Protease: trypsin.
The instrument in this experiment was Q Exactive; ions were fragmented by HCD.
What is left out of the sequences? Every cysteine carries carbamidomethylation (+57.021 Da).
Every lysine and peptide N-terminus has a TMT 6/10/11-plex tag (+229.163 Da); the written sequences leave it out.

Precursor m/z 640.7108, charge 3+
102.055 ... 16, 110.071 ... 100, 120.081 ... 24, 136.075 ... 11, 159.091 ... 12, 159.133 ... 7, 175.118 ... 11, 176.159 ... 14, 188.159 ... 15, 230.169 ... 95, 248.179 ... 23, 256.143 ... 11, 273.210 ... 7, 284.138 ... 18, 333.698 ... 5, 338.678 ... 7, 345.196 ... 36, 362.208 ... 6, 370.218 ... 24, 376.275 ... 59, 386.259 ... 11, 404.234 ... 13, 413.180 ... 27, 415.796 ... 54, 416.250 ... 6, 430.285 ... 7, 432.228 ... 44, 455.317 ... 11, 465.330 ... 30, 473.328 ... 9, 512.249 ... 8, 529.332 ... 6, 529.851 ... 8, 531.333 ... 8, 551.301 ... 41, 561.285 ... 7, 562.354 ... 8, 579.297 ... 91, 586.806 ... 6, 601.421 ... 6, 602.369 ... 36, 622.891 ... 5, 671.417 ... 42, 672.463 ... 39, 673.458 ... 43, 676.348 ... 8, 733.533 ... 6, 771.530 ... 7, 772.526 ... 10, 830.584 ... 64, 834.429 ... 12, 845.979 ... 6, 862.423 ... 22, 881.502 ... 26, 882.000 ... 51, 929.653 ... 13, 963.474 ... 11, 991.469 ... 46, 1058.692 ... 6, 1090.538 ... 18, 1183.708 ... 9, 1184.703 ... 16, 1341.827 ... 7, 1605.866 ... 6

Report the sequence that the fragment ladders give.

The precursor appears at m/z 640.7108 with charge 3+; its neutral mass is 1919.111 Da.

From the C-terminus, the y series, with water plus one proton (19.018) as its origin:
y1 376.275: +357.257 = K(+229.16)
y2 733.533: +357.258 = K(+229.16)
y3 830.584: +97.051 = P
y4 929.653: +99.069 = V
y5 1058.692: +129.039 = E
y7 1341.827: +283.135 = perhaps P + W (order unknown)
From the last y ion to the whole peptide (MH+): 578.29 = perhaps W + Y, after taking off the terminal +229.16 (order unknown)

b ladder as read from the N-terminus, with a proton (1.007) as the base:
b1 345.196: +344.189 = D with the terminal +229.16
b2 432.228: +87.032 = S
b3 579.297: +147.069 = F
b4 676.348: +97.051 = P
b5 862.423: +186.075 = W
b6 991.469: +129.046 = E
b7 1090.538: +99.069 = V
Step from the final b ion to the whole peptide (MH+ - H2O): 811.57 = a gap that this step does not resolve

With a calculated mass of 1919.113 Da, DSFPWEVPKK is the matched peptide.

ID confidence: 99%
Fragment ions: imm(E) at 102.055 | imm(F) at 120.081 | imm(W) at 159.091 | cleaved tag at 230.169 | PW-CO internal at 256.143 | PW internal at 284.138 | b1 at 345.196 | y1 at 376.275 | a2 at 404.234 | PWE internal at 413.180 | y3++ at 415.796 | b2 at 432.228 | PK internal at 455.317 | y4++ at 465.330 | PWEV internal at 512.249 | y5++ at 529.851 | a3 at 551.301 | b3-H2O at 561.285 | b3 at 579.297 | y6++ at 622.891 | y7++ at 671.417 | b4 at 676.348 | y2 at 733.533 | y3 at 830.584 | a5 at 834.429 | b5 at 862.423 | y4 at 929.653 | a6 at 963.474 | b6 at 991.469 | y5 at 1058.692 | b7 at 1090.538 | y7 at 1341.827